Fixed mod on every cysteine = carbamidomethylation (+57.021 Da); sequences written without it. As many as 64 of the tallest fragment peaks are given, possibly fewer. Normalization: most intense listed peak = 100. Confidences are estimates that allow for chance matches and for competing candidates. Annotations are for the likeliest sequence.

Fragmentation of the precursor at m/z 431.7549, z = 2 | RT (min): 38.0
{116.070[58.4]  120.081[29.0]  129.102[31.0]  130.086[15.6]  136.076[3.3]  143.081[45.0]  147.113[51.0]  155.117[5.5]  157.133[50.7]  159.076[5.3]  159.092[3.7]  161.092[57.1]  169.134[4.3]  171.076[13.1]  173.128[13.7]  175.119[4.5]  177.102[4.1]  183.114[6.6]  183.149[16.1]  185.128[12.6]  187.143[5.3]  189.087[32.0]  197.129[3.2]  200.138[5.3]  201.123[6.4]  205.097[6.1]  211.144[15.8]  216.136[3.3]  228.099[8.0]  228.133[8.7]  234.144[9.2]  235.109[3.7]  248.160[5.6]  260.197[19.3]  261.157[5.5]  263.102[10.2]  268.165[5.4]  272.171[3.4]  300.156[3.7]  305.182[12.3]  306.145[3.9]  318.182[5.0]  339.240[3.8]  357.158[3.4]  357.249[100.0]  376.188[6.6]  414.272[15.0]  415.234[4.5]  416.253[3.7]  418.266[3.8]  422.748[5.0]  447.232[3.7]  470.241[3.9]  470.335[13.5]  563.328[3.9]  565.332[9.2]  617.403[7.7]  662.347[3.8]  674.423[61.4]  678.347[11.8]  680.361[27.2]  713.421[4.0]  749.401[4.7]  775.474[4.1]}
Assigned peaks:
  147.113 y1 +K
  260.197 y2 +I
  357.249 y3 +P
  470.335 y4 +I
  617.403 y5 +F
  674.423 y6 +G
  775.474 y7 +T
  189.087 b2 +ST
  129.102 y1-H2O
  130.086 y1-NH3
  339.240 y3-H2O
  171.076 b2-H2O
  228.099 b3-H2O
  161.092 a2
  422.748 precursor-H2O^2+
  159.076 internal-TG
  177.102 internal-GF-CO
  183.149 internal-IP-CO
  205.097 internal-GF
  211.144 internal-IP
  306.145 internal-TGF
  318.182 internal-GFI
  415.234 internal-GFIP
  120.081 immonium F
Assignment: STGFIPIK
Confidence: secure
Modified residues: none
Explained intensity: 56%
Backbone bonds with an ion: 7 of 7
Protein match: Microtubule-associated protein 1B (Map1b, P14873)
Location: 1457-1464
Likely also present: ALDFIASK (2+), giving b2 185.128, y2 234.144, b3 300.156, y3 305.182, y4 418.266, y5 565.332, y6 680.361

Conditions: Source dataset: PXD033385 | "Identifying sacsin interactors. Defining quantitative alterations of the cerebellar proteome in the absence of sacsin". The study's record names Homo sapiens and Mus musculus. Sample conditions: strain: C57BL/6; material: cerebellum; genotype: Sacs knockout; extract: whole tissue lysate (8 M urea); method: Orbitrap Exploris 480. Proteins were cut into peptides with trypsin. Precursor fragmentation: HCD.